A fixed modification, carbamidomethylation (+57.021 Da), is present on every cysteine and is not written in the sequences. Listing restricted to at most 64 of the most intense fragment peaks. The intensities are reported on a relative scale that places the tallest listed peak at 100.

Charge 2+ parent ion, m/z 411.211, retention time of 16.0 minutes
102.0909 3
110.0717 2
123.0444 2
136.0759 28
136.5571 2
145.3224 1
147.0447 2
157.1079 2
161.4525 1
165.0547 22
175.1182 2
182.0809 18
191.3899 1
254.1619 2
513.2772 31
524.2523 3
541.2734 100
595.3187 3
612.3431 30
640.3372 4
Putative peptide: RPTGEVY - probable, 85%
Modifications: none | Calculated mass: 820.4079 Da | Matched intensity: 83% | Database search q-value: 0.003 | Protein: Alpha-2-HS-glycoprotein (AHSG, P12763) | Location: 72-78 | Peptide ends: one end was not made by the enzyme | Order not fixed by the main ion series: R1-P2, T3-E5
Peak identities: 182.0809 (y1), 254.1619 (b2), 541.2734 (b5), 640.3372 (b6), 524.2523 (b5-NH3), 513.2772 (a5), 612.3431 (a6), 136.0759 (imm Y)

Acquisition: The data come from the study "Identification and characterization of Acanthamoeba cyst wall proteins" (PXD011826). Taxon: Acanthamoeba castellanii str. Neff. Sample details: strain: Neff; material: purified mature cyst walls. Proteolytic enzyme: trypsin.